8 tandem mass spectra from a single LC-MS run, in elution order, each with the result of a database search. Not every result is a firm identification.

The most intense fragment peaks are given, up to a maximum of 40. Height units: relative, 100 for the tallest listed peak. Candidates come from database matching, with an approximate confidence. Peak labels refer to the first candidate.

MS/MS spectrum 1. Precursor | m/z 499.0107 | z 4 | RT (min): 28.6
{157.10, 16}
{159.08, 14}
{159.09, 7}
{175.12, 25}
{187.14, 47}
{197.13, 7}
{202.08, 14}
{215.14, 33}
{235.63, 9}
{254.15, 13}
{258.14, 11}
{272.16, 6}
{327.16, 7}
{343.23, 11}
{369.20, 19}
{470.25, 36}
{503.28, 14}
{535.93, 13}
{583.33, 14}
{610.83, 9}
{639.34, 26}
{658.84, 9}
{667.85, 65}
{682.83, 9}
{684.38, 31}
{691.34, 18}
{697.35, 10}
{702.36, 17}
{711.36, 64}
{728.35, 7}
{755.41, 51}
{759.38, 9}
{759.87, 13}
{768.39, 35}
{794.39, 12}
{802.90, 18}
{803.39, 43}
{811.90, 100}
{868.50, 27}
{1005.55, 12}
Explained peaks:
- y1 +R, 175.12
- y3 +GH, 369.20
- y4 +T, 470.25
- y4++, 235.63
- y5 +L, 583.33
- y6 +T, 684.38
- y7 +A, 755.41
- y8 +L, 868.50
- y9 +H, 1005.55
- y9++, 503.28
- y11++ +SQ, 610.83
- y12++ +G, 639.34
- y13++ +G, 667.85
- y14++ +S, 711.36
- y15++ +N, 768.39
- y16++ +S, 811.90
- b2 +IT, 215.14
- b3 +G, 272.16
- y13-H2O++, 658.84
- y14-H2O++, 702.36
- y15-H2O++, 759.38
- y15-NH3++, 759.87
- y16-H2O++, 802.90
- y16-NH3++, 803.39
- b2-H2O, 197.13
- b3-H2O, 254.15
- a2, 187.14
- int(GV), 157.10
- int(TG), 159.08
- int(SN), 202.08
- int(TGV), 258.14
Peptide call: ITGVSNSGGSQHLATLTGHR
Conf.: near certain
Lower-ranked matches: none close
Formula: C82H137N29O29
Protein match: Protein transport protein SEC13 homolog A (SEC13A, Q9SRI1)
Organism: Arabidopsis thaliana
Stretches of unproven order: I1-T2, S10-Q11, G18-H19

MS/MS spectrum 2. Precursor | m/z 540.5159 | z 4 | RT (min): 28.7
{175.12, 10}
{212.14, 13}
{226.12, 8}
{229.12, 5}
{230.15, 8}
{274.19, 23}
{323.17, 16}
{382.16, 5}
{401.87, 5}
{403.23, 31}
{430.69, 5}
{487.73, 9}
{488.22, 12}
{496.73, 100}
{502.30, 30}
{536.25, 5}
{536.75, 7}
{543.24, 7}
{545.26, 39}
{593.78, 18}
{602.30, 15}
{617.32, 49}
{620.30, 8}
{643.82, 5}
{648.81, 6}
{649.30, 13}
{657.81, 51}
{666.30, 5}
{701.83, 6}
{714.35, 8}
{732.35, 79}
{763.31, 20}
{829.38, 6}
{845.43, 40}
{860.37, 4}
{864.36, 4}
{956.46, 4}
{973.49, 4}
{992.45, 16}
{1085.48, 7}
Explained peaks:
- y1 +R, 175.12
- y2 +V, 274.19
- y3 +E, 403.23
- y4 +V, 502.30
- y5 +D, 617.32
- y6 +D, 732.35
- y7 +I, 845.43
- y8 +Q, 973.49
- b2 +KT, 230.15
- b9, 992.45
- b9++, 496.73
- b10++ +P, 545.26
- b11++ +P, 593.78
- b12++ +Q, 657.81
- b15++ +IDD, 829.38
- y8-NH3, 956.46
- b2-H2O, 212.14
- b9-H2O++, 487.73
- b9-NH3++, 488.22
- b10-NH3++, 536.75
- b12-H2O++, 648.81
- b12-NH3++, 649.30
- int(PQ), 226.12
- int(ID), 229.12
- int(PPQ), 323.17
- int(PPQIDD), 666.30
Peptide call: KTPGNDHQNPPQIDDVEVR
Conf.: near certain
Lower-ranked matches: none close
Formula: C90H143N29O33
Stretches of unproven order: K1-T2, P3-N9

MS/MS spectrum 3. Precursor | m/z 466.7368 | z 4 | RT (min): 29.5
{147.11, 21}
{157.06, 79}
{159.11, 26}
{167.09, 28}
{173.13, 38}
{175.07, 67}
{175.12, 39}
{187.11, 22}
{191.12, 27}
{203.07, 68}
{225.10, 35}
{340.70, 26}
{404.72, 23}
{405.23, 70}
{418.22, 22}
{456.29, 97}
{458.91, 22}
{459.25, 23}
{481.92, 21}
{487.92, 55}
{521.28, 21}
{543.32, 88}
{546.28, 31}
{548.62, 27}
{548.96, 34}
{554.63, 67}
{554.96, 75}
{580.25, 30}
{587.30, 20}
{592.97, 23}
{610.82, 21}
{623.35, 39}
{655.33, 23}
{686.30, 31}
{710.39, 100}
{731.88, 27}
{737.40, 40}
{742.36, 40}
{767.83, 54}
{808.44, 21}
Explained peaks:
- y1 +R, 175.12
- y4 +PLA, 456.29
- y5 +S, 543.32
- y6++ +H, 340.70
- y7 +G, 737.40
- y8 +A, 808.44
- y8++, 404.72
- y13+++, 458.91
- y14+++ +S, 487.92
- y16+++ +SL, 554.63
- y17+++ +D, 592.97
- b2 +SD, 203.07
- y12-NH3++, 610.82
- a2, 175.07
- int(SH), 225.10
- y13+++ isotope, 459.25
- y16+++ isotope, 554.96
Peptide call: SDSLSHQTSLAGHSPLAR
Conf.: near certain
Lower-ranked matches: none close
Formula: C77H126N26O28
Stretches of unproven order: S3-L4, H6-L10, P15-A17

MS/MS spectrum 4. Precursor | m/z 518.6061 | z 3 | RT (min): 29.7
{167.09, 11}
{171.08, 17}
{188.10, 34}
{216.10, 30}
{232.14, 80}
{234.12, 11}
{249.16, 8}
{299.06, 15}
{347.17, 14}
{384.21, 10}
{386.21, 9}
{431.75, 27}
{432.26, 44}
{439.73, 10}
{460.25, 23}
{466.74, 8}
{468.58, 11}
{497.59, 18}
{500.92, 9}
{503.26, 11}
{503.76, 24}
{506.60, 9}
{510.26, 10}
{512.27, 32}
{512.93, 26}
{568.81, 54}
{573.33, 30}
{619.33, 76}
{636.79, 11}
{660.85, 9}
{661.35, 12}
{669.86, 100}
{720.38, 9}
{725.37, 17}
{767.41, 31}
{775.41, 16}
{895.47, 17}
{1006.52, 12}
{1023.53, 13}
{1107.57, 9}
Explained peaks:
- y4, 460.25
- y8, 1023.53
- y8++, 512.27
- y9++ +L, 568.81
- y10++ +T, 619.33
- y11++ +T, 669.86
- b2 +SQ, 216.10
- y8-H2O++, 503.26
- y8-NH3++, 503.76
- y11-H2O++, 660.85
- y11-NH3++, 661.35
- y12-NH3++, 725.37
- a2, 188.10
- parent-NH3+++, 512.93
Peptide call: SQTTLRYFPDGIR
Conf.: likely
Lower-ranked matches: none close

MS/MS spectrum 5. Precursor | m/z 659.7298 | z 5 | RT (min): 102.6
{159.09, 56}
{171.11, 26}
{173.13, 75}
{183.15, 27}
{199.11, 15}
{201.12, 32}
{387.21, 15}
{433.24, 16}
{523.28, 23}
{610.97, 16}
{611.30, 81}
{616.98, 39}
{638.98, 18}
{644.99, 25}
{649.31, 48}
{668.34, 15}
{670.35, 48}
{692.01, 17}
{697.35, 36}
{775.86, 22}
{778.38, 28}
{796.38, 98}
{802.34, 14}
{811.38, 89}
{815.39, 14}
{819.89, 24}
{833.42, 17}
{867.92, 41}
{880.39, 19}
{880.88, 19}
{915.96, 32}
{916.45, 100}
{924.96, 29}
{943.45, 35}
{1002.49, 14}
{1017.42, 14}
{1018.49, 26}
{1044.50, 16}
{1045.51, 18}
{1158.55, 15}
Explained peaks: nothing assigned
Peptide call: unassigned

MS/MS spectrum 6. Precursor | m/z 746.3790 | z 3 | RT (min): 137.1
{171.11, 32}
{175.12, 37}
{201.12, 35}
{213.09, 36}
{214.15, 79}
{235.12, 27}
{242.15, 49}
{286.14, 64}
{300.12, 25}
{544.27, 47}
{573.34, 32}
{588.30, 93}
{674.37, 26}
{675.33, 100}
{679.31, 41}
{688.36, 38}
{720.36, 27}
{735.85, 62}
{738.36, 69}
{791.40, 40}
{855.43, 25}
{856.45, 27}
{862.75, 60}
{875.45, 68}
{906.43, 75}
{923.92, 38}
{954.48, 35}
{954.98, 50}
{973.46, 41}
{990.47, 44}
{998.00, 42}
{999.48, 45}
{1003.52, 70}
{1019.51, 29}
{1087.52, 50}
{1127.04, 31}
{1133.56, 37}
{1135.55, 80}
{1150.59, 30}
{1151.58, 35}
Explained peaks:
- y5, 588.30
- y6 +S, 675.33
- y8 +SL, 875.45
- y9 +D, 990.47
- y10 +P, 1087.52
- y10++, 544.27
- b5, 674.37
- b8 +TVE, 1003.52
- b9 +F, 1150.59
- y5-NH3++, 286.14
- int(PDS), 300.12
- b9 isotope, 1151.58
Peptide call: LYIHFTVEFPDSLSPDQTK
Conf.: very likely
Lower-ranked matches: none close
Formula: C104H153N23O32
Stretches of unproven order: L1-F5, T6-E8, S12-L13, P15-K19

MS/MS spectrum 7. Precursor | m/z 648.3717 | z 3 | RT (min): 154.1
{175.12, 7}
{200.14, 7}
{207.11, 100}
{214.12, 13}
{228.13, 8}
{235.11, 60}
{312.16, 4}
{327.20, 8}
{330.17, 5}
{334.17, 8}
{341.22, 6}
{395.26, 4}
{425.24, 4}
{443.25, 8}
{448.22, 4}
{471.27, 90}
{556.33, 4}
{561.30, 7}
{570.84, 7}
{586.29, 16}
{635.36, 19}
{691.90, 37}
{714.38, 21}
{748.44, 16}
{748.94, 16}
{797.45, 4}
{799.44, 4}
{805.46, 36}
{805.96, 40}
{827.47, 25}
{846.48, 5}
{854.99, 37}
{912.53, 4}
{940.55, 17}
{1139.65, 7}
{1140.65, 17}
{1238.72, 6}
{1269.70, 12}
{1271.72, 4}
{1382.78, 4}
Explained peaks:
- y1 +R, 175.12
- y4 +PAQ, 471.27
- y5 +D, 586.29
- y6 +K, 714.38
- y7 +I, 827.47
- y8 +L, 940.55
- y10 +SL, 1140.65
- y10++, 570.84
- y11 +E, 1269.70
- y11++, 635.36
- y12 +I, 1382.78
- y12++, 691.90
- y13++ +L, 748.44
- y14++ +N, 805.46
- y15++ +V, 854.99
- b2 +SF, 235.11
- b3 +V, 334.17
- b4 +N, 448.22
- b5 +L, 561.30
- y15-NH3++, 846.48
- a2, 207.11
- int(NL-CO), 200.14
- int(VN), 214.12
- int(NL), 228.13
- int(IES-H2O), 312.16
- int(VNL), 327.20
- int(IES), 330.17
- int(NLI), 341.22
- int(LIES), 443.25
- y13++ isotope, 748.94
- y14++ isotope, 805.96
Peptide call: SFVNLIESLLIKDPAQR
Conf.: near certain
Lower-ranked matches: none close
Formula: C88H147N23O26
Stretches of unproven order: S1-F2, S8-L9, P14-Q16

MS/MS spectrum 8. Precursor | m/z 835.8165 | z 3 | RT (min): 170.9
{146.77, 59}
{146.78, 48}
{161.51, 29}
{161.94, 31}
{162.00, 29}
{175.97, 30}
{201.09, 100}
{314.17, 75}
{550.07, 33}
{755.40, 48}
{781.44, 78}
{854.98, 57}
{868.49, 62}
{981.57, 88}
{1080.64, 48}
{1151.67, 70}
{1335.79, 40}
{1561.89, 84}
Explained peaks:
- y7, 755.40
- y8 +I, 868.49
- y9 +L, 981.57
- y10 +V, 1080.64
- y11 +A, 1151.67
- y13 +AL, 1335.79
- y15 +PE, 1561.89
- y15++, 781.44
- y16++ +F, 854.98
- b2 +EA, 201.09
- b3 +L, 314.17
Peptide call: EALLTLGVFPEALAVLIEALHSAK
Conf.: very likely
Lower-ranked matches: none close
Formula: C117H193N27O33
Stretches of unproven order: E1-A2, L4-V8, P10-E11, A12-L13, E18-K24

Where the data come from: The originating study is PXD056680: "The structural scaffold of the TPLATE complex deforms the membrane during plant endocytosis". Species of origin: Arabidopsis thaliana. The study determines the structure and flexibility of the plant TPLATE endocytic complex by integrative structural approaches including crosslinking mass spectrometry. enzyme=trypsin.